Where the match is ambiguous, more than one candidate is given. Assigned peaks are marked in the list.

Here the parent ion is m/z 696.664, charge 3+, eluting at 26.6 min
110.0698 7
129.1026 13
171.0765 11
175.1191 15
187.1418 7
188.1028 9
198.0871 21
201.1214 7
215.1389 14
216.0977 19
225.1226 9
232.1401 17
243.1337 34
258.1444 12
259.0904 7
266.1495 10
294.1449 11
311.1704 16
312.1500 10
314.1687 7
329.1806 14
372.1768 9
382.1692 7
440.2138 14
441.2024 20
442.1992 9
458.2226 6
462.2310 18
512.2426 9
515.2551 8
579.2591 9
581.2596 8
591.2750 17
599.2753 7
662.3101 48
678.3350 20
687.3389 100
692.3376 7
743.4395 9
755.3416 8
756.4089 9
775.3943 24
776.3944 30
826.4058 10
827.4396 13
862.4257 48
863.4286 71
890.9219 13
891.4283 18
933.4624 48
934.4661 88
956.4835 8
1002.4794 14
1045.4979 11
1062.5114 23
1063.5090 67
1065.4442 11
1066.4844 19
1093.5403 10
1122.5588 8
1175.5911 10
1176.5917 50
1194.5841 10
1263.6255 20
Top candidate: none found
Precursor neutral mass: 2086.970 Da

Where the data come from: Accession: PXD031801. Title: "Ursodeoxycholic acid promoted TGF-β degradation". Origin (species): Mus musculus. Digest: trypsin. Spectra from Orbitrap Fusion Lumos, fragmentation method HCD.